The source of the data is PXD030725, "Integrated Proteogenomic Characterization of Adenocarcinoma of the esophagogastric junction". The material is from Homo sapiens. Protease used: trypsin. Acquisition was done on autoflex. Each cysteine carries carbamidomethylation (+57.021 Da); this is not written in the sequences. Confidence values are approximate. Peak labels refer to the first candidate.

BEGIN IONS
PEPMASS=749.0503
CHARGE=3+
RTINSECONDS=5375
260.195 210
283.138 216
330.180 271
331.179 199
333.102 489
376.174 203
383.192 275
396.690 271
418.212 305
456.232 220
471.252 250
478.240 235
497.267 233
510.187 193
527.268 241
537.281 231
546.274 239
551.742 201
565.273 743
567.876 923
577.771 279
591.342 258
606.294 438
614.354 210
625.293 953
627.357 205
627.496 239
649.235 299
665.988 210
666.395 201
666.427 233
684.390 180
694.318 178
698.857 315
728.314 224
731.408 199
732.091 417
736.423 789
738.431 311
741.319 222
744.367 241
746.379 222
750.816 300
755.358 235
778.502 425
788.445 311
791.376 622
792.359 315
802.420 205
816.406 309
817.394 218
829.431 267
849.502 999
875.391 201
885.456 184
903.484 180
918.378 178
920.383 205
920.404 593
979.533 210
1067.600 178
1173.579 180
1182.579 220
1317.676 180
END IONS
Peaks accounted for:
260.195: y2
283.138: b5^2
565.273: b5
625.293: b11-H2O^2
736.423: y6
755.358: b13^2
849.502: y7
920.404: b8
Best match: HIQDAPEEFISELAEYLIK 0.75